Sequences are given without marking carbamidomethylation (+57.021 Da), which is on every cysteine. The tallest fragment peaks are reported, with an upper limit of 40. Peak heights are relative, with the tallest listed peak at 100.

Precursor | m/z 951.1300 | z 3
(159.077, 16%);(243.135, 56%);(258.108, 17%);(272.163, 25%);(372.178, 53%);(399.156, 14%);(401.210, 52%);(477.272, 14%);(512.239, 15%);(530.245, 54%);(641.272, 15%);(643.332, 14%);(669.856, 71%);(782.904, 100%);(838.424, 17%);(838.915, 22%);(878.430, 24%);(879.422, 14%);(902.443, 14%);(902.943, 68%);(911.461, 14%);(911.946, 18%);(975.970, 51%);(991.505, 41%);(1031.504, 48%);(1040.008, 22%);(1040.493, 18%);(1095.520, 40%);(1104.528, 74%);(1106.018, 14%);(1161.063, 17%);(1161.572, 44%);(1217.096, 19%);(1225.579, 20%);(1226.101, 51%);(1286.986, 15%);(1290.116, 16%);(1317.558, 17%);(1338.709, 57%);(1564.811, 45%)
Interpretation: SALEELEQEQEPEPHLLTNGETTQK isolated at M+1 - strong
Modifications: none
Calculated monoisotopic mass: 2849.3567 Da
Order not fixed by the main ion series: S1-A2, Q10-E11, P12-E13, P14-L16, T18-E21, T22-K25
Identified fragments:
(159.077, 16%) "b2";(243.135, 56%) "internal LE";(258.108, 17%) "internal EQ";(272.163, 25%) "b3";(372.178, 53%) "internal LEE";(399.156, 14%) "none";(401.210, 52%) "b4";(477.272, 14%) "y4";(512.239, 15%) "b5-H2O";(530.245, 54%) "b5";(641.272, 15%) "none";(643.332, 14%) "b6";(669.856, 71%) "y12^2+";(782.904, 100%) "y14^2+";(838.424, 17%) "y15-H2O^2+";(838.915, 22%) "y15-NH3^2+";(878.430, 24%) "y8";(879.422, 14%) "none";(902.443, 14%) "y16-H2O^2+";(902.943, 68%) "y16-NH3^2+";(911.461, 14%) "y16^2+";(911.946, 18%) "none";(975.970, 51%) "y17^2+";(991.505, 41%) "y9";(1031.504, 48%) "y18-NH3^2+";(1040.008, 22%) "y18^2+";(1040.493, 18%) "none";(1095.520, 40%) "y19-H2O^2+";(1104.528, 74%) "y19^2+";(1106.018, 14%) "none";(1161.063, 17%) "y20^2+";(1161.572, 44%) "y20^2+ M+1";(1217.096, 19%) "y21-NH3^2+";(1225.579, 20%) "y21^2+";(1226.101, 51%) "none";(1286.986, 15%) "none";(1290.116, 16%) "y22^2+";(1317.558, 17%) "none";(1338.709, 57%) "y12";(1564.811, 45%) "y14"

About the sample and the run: The biological source of the sample is Homo sapiens. Fragmentation mode: HCD.